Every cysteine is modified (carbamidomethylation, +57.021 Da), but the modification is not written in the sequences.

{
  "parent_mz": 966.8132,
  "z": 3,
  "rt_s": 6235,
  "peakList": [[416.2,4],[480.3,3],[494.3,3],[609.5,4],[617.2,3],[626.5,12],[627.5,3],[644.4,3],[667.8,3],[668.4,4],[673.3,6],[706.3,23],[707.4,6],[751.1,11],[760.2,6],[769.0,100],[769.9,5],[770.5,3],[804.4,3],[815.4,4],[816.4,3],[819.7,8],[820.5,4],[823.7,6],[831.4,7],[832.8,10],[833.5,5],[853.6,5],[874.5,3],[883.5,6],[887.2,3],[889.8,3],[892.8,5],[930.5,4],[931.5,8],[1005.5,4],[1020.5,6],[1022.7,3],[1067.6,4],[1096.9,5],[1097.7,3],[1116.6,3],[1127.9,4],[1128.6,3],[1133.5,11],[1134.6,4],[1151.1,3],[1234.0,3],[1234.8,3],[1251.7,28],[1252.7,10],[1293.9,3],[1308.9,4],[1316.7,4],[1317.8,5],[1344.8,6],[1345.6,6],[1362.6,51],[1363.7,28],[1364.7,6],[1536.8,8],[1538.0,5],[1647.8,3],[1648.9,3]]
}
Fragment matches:
769.0,y14(2+)
1362.6,b12
1363.7,b12+i
1251.7,y11
706.3,y6
626.5,y11(2+)
1133.5,b10
1252.7,y11+i
832.8,y15(2+)
931.5,y17-17(2+) or y17-18(2+)
1536.8,y14
883.5,y16(2+)
1020.5,b9
707.4,y6+i
1538.0,y14+i
1134.6,b10+i
815.4,b15-18(2+)
609.5,y5
1067.6,y9
494.3,y4
1647.8,b15
644.4,b6
804.4,b7
1648.9,b15+i
Interpretation: VVMSNLCSEITQPSTPSTFLPDLSFK 90%
Modified residues: only the fixed ones
Chemical formula: C128H204N30O42S2
Calculated mass: 2897.4191 Da
Error: -0.5 ppm
Intensity explained: 66%
Bond coverage: 11 of 25
From protein: Ribonucleoside-diphosphate reductase (nrdE, Q601P3)
Residues: 383-408
Protein's organism: Mesomycoplasma hyopneumoniae
Precursor neutral mass: 2897.418 Da
Order taken from the database: V1-L6, S8-E9, P13-T15, P16-S17, T18-L20, L23-K26

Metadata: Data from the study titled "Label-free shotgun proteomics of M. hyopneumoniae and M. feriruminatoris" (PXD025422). The study's record names Mesomycoplasma hyopneumoniae 232 and Mycoplasma feriruminatoris. Whole-proteome label-free shotgun comparison of a slow-growing mycoplasma (M. hyopneumoniae) and a fast-growing one (M. feriruminatoris) to study proteome features linked to growth rate. Cells of each species were grown in their own medium, lysed with urea or SDS buffer, with two biological replicates per condition and species. The protease here was trypsin. Measured on LTQ Orbitrap Velos (CID). MS2 resolution: low (0.5 m/z tolerance).